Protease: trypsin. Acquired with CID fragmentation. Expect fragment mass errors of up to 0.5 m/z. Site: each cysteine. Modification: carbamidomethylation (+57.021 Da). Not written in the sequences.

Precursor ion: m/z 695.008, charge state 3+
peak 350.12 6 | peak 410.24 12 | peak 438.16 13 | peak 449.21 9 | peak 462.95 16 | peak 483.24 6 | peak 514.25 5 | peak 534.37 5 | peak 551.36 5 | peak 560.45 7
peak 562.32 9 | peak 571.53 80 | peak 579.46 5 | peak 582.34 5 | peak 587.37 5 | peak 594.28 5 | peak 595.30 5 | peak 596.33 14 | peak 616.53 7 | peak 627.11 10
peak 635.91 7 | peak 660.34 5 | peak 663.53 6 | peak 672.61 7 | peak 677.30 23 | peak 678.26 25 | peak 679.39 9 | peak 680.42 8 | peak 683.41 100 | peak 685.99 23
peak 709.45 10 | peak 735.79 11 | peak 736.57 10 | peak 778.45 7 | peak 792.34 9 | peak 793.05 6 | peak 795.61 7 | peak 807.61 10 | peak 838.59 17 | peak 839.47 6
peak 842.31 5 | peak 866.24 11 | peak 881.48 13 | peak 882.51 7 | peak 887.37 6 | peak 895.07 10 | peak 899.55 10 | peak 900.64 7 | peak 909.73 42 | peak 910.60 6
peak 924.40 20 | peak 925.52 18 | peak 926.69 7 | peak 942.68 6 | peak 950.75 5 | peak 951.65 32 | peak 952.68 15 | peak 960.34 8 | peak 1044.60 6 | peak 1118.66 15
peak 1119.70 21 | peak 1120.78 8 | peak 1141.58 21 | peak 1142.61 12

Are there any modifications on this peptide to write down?
Negative.

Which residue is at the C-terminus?
K, that is, lysine.

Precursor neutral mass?
2082.002 Da; that is (m/z − 1.00728) times 3.

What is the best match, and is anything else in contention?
{"QHSFLTVEPYWTYHFK": "confident"}

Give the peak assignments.
594.28 → y4
881.48 → y6
1044.60 → y7
1141.58 → y8
571.53 → y8++
635.91 → y9++
735.79 → y11++
792.34 → y12++
866.24 → y13++
909.73 → y14++
677.30 → y5-H2O
678.26 → y5-NH3
562.32 → y8-H2O++
483.24 → b4-NH3
595.30 → b5-H2O
596.33 → b5-NH3
924.40 → b8-H2O
462.95 → b8-H2O++
679.39 → y5-NH3 M+1
882.51 → y6 M+1
1142.61 → y8 M+1

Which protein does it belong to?
Uncharacterized protein (NWMN_0530, A0A0H3KEM8), residues 205 to 220.

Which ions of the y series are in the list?
y4, y6, y7, y8, y9, y11, y12, y13 and y14.

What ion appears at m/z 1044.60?
It is y7 at m/z 1044.60: the last 7 residues (YWTYHFK), charge 1+.

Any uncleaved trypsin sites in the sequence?
The peptide contains none.